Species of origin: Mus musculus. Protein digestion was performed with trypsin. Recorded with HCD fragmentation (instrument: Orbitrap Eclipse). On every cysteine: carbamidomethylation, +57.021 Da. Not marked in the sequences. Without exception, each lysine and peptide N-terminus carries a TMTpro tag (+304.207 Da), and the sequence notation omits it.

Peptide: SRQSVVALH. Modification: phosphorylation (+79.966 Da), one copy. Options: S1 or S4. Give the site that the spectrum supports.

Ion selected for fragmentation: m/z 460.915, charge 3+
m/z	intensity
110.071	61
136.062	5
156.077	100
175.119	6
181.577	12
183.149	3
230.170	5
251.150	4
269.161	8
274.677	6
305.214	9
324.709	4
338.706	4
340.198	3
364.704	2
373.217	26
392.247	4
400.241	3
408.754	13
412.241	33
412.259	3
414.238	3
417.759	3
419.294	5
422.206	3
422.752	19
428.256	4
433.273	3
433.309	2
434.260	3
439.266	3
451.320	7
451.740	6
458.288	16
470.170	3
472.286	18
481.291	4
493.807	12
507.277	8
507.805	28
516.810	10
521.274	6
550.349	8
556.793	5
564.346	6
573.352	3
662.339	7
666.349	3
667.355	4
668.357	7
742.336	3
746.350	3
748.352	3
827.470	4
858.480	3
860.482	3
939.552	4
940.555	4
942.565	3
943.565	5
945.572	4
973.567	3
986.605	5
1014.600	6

The residue carrying it is S4: SRQS(ph)VVALH. The site that agrees with b2++ at 274.677, b3++ at 338.706 and b1 at 392.247 is S4 and not S1.

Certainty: 99%
Explained peaks: {"110.071": "imm H", "156.077": "y1", "251.150": "y2-H2O", "269.161": "y2", "274.677": "b2++", "305.214": "cleaved tag", "338.706": "b3++", "340.198": "y3", "373.217": "b4-H3PO4++", "392.247": "b1", "422.206": "b4++", "422.752": "b5-H3PO4++", "428.256": "precursor-H3PO4+++", "439.266": "y4", "472.286": "b6-H3PO4++", "507.805": "b7-H3PO4++", "521.274": "b6++", "556.793": "b7++", "564.346": "b8-H3PO4++", "943.565": "b6-H3PO4", "1014.600": "b7-H3PO4"}